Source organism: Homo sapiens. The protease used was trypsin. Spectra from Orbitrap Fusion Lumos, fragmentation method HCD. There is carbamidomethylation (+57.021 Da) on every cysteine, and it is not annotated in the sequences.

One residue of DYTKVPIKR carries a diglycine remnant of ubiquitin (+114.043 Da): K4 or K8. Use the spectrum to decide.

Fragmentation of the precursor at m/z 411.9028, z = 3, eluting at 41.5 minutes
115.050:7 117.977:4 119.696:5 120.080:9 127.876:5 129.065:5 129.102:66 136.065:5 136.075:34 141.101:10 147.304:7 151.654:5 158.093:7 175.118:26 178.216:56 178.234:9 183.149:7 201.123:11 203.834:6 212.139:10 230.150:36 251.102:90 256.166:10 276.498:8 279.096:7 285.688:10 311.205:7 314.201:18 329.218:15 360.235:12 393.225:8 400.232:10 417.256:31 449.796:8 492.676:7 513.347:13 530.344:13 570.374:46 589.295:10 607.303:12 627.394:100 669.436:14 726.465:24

Localization to K8 is in line with y2+ at 417.256, y4+ at 627.394 and y5+ at 726.465; localization to K4 is not. The modification is located at K8, i.e. DYTKVPIK[GG]R.

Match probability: 0.99
Peak assignments:
imm Y	136.075
y1-NH3+	158.093
y1+	175.118
internal TK-H2O	212.139
internal TK	230.150
a2+	251.102
b2+	279.096
internal TKV-H2O	311.205
y4++	314.201
internal TKV	329.218
y2-NH3+	400.232
y2+	417.256
y3+	530.344
b5-H2O+	589.295
b5+	607.303
y4+	627.394
y5+	726.465